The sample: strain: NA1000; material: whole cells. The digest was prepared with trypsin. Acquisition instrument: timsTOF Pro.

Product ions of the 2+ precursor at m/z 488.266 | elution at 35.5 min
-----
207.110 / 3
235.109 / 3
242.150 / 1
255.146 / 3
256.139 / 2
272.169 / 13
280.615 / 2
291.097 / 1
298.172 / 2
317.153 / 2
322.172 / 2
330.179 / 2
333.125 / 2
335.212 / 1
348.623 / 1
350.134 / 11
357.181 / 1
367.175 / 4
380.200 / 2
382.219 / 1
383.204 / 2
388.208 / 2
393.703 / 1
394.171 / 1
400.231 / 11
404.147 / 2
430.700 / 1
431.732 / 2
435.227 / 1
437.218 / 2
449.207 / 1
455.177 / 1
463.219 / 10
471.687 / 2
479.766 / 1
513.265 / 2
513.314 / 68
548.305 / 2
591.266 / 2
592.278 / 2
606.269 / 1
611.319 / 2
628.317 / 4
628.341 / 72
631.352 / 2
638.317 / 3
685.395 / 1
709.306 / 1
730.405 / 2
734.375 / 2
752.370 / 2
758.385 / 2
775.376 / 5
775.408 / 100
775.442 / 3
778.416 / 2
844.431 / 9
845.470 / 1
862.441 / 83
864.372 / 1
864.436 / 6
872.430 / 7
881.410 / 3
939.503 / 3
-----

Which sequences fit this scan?
LSFDLQPR (confidence 99%)

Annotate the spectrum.
272.169	y2
400.231	y3
513.314	y4
628.341	y5
775.408	y6
388.208	y6^2
862.441	y7
463.219	b4
255.146	y2-NH3
382.219	y3-H2O
383.204	y3-NH3
611.319	y5-NH3
758.385	y6-NH3
844.431	y7-H2O
330.179	b3-H2O
235.109	int. SF
242.150	int. LQ
350.134	int. SFD

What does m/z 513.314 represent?
m/z 513.314 = y4; the last 4 residues (LQPR), charge 1+.